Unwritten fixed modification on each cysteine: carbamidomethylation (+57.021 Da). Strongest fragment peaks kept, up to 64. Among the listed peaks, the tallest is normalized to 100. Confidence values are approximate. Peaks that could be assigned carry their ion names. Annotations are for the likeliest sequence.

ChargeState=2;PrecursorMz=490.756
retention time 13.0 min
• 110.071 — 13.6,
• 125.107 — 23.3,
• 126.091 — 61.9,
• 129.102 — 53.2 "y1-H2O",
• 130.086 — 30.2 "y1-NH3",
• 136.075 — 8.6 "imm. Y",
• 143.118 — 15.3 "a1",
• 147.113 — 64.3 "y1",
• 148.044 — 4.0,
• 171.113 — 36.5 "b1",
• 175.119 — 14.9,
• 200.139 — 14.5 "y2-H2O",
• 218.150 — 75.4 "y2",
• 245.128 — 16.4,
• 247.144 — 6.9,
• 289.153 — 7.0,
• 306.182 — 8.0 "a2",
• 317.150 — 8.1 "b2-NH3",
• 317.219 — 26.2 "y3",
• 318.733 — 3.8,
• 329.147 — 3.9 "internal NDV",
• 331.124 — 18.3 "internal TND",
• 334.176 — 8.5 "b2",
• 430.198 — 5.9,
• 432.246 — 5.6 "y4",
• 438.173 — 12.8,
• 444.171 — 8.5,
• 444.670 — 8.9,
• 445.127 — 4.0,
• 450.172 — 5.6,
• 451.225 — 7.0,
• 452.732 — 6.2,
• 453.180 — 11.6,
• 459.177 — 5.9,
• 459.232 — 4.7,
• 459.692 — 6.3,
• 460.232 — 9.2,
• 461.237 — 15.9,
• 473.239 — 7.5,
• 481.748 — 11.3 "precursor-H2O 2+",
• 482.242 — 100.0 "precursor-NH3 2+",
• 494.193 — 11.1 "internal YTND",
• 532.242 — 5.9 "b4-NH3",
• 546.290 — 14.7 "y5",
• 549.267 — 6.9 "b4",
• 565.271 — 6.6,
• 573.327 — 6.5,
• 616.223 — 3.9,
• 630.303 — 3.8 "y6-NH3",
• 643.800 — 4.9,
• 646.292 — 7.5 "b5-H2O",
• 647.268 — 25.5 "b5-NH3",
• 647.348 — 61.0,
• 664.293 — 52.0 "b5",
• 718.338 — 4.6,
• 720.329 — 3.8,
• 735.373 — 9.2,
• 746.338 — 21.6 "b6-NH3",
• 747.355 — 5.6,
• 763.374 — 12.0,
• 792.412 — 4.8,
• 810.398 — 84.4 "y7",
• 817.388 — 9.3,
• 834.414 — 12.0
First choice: (ac)-KYTNDVAK (prob. 99%)
Elemental formula: C43H69N11O15; Calculated mass: 979.4975 Da; Cleavages seen: 7 of 7; Observed mass: 979.497 Da; Order taken from the database: none

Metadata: Sample origin: Homo sapiens. Protease: trypsin. Precursors were fragmented using HCD.